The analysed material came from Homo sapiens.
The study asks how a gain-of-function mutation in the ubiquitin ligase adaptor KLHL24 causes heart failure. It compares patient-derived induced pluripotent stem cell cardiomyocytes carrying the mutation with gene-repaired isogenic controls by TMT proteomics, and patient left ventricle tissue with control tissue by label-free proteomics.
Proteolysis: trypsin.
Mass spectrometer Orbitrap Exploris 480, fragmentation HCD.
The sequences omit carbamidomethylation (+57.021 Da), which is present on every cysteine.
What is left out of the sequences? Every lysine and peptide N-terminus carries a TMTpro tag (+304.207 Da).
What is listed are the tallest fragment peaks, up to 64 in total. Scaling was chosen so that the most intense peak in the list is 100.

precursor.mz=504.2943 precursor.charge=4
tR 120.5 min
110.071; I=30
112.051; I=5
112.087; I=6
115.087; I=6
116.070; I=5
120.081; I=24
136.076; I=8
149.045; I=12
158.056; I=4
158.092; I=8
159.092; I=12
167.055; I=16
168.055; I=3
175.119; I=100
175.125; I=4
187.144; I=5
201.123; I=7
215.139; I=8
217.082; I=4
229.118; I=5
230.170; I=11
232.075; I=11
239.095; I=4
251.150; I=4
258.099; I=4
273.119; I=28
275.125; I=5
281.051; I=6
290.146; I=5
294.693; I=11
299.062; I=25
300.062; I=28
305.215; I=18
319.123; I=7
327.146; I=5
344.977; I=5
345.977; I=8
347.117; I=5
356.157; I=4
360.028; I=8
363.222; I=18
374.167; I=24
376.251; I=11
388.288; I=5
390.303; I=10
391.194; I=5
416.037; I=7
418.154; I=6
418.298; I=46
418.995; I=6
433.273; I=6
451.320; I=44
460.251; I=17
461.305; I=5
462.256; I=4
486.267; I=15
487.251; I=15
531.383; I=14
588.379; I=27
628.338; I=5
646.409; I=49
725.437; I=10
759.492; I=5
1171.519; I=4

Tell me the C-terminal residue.
Residue: lysine (K).

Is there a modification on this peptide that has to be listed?
Negative.

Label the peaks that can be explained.
110.07 → immonium H
159.09 → immonium W
294.69 → y(2)++
305.22 → cleaved tag
363.22 → y(3)++
390.30 → a(1)
418.15 → int. ACW
418.30 → b(1)
451.32 → y(1)
531.38 → b(2)
588.38 → y(2)
628.34 → y(7)++
646.41 → b(3)
725.44 → y(3)
759.49 → b(4)

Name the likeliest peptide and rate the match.
1. LLDIACWIHHK (99%)

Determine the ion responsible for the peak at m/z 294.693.
Assignment for m/z 294.693: y(2)++, i.e. the last 2 residues (HK), charge 2+.

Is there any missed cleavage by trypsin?
No.